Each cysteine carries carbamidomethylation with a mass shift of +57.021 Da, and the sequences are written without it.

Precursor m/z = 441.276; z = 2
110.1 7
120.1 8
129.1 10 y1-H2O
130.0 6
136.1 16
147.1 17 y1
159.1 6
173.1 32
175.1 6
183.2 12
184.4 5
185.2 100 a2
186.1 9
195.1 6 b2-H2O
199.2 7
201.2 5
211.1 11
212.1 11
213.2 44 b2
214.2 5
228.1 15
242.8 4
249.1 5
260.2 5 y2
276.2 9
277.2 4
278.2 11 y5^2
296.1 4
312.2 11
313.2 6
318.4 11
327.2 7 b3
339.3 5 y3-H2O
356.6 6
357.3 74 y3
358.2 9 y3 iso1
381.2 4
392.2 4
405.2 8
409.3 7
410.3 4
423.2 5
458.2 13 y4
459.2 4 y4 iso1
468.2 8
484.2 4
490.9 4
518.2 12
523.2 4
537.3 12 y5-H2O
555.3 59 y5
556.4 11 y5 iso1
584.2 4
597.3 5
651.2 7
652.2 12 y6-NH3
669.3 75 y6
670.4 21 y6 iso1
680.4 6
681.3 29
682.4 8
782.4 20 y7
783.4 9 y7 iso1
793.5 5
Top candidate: VLNPTPIK (confidence 99%)
Theoretical neutral mass: 880.5382 Da
Explained intensity: 60%
Bond coverage: 7 of 7
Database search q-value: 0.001
Source protein: Rho-related GTP-binding protein RhoG (RHOG, P84095)
Organism: Homo sapiens
Measured neutral mass: 880.537 Da
Termini: one end was not made by the enzyme
Stretches of unproven order: none

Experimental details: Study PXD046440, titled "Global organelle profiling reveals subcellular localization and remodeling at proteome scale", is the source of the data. Species in the dataset: Homo sapiens and Human coronavirus OC43. Sample details: strain: HEK293; material: cells. The digesting enzyme was trypsin. MS/MS on Orbitrap Fusion Lumos, fragmentation by HCD. Fragments were measured at unit resolution, so match them within 0.5 m/z.